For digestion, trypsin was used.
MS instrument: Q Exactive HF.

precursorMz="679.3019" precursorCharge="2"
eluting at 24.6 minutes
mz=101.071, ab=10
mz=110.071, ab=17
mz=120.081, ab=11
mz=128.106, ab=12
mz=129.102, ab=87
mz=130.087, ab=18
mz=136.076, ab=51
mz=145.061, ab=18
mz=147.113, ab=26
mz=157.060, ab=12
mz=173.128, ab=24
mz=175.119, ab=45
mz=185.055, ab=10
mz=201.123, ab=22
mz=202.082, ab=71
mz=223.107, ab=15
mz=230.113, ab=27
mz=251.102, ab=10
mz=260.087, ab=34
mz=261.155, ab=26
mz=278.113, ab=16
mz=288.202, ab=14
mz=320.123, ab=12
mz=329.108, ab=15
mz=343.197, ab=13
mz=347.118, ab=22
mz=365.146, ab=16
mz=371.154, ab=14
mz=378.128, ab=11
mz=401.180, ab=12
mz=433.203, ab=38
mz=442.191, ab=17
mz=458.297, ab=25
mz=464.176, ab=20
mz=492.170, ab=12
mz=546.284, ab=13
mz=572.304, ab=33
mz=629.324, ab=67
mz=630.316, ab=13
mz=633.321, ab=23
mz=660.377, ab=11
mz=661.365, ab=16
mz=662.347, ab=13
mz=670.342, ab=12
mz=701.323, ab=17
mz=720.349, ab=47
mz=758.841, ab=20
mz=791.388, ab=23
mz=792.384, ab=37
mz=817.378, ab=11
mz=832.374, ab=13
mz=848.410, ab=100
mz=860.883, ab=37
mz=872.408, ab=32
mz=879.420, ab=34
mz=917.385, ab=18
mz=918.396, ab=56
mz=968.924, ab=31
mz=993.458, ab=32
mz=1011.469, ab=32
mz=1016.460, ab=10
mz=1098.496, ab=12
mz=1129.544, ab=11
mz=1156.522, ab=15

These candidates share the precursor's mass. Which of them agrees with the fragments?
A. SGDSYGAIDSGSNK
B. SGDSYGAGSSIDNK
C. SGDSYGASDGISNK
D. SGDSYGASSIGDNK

Option D: SGDSYGASSIGDNK.

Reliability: probable
Ion assignments: 129.10 [y1-H2O]; 130.09 [y1-NH3]; 136.08 [imm Y]; 145.06 [b2]; 147.11 [y1]; 260.09 [b3]; 261.16 [y2]; 329.11 [b4-H2O]; 347.12 [b4]; 433.20 [y4]; 492.17 [b5-H2O]; 546.28 [y5]; 633.32 [y6]; 720.35 [y7]; 791.39 [y8]; 848.41 [y9]; 993.46 [y10-H2O]; 1011.47 [y10]; 1098.50 [y11]